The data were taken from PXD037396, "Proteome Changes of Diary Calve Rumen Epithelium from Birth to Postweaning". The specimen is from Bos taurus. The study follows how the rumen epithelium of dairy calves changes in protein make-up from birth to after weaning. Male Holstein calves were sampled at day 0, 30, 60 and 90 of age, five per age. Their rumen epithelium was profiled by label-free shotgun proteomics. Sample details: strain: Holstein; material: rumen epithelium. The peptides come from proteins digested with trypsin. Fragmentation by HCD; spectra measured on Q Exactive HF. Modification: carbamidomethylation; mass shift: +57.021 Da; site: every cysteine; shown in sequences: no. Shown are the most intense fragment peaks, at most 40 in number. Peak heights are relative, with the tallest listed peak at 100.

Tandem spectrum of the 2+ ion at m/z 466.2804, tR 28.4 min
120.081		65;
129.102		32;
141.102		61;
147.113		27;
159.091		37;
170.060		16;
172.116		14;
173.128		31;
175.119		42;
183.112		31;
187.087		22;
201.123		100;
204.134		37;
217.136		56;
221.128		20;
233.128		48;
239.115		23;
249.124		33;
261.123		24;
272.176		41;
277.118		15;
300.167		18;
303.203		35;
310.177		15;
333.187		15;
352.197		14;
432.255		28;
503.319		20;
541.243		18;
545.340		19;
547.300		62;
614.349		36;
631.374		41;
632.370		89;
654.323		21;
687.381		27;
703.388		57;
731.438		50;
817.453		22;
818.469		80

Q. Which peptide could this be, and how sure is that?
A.
- ISVSIVGTR (prob. 99%)

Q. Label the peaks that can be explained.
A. 173.128: a(2), 175.119: y(1), 183.112: b(2)-H2O, 201.123: b(2), 333.187: y(3), 432.255: y(4), 545.340: y(5), 632.370: y(6), 731.438: y(7), 818.469: y(8)